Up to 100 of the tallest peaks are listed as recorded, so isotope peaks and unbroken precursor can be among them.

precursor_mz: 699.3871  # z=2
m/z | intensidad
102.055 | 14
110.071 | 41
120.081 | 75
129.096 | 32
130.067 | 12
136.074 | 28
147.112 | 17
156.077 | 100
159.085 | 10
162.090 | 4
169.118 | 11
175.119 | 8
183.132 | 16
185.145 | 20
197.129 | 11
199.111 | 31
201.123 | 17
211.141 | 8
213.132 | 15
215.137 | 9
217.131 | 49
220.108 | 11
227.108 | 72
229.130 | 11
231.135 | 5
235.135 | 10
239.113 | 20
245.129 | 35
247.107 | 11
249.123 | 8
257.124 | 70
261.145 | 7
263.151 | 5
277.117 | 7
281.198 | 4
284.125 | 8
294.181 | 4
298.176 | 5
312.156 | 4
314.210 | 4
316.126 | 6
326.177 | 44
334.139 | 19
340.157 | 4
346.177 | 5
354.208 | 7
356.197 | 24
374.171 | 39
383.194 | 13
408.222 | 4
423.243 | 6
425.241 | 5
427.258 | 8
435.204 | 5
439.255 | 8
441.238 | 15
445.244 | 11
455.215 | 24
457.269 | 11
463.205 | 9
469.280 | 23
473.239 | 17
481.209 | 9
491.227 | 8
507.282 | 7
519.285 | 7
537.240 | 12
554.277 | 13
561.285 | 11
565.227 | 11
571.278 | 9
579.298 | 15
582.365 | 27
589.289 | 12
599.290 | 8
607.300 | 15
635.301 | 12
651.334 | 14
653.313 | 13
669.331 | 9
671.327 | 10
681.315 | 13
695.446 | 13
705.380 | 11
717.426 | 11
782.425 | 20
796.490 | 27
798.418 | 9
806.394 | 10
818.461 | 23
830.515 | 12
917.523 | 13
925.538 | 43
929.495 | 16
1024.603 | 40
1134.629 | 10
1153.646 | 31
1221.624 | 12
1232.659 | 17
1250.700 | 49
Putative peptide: FPEVETILLVTH (prob. 99%)
Modifications: none
Elemental formula: C66H104N14O19
Monoisotopic mass: 1396.7602 Da
Precursor error: -0.4 ppm
Intensity explained: 49%
Bonds covered: 11 of 11
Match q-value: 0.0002
Neutral mass: 1396.760 Da
Order taken from the database: none
Fragment assignments:
imm. E: 102.06
imm. H: 110.07
imm. F: 120.08
y1: 156.08
int(TI-H2O): 197.13
int(VT): 201.12
int(TI): 215.14
a2: 217.13
y2-H2O: 239.11
b2: 245.13
y2: 257.12
int(LVT): 314.21
a3: 346.18
y3: 356.20
b3: 374.17
a4: 445.24
int(PEVE): 455.22
int(ETIL): 457.27
y4: 469.28
b4: 473.24
y5: 582.37
y6: 695.45
y7: 796.49
y8: 925.54
b8: 929.50
y9: 1024.60
y10: 1153.65
y11: 1250.70

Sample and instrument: The proteins had been digested by trypsin.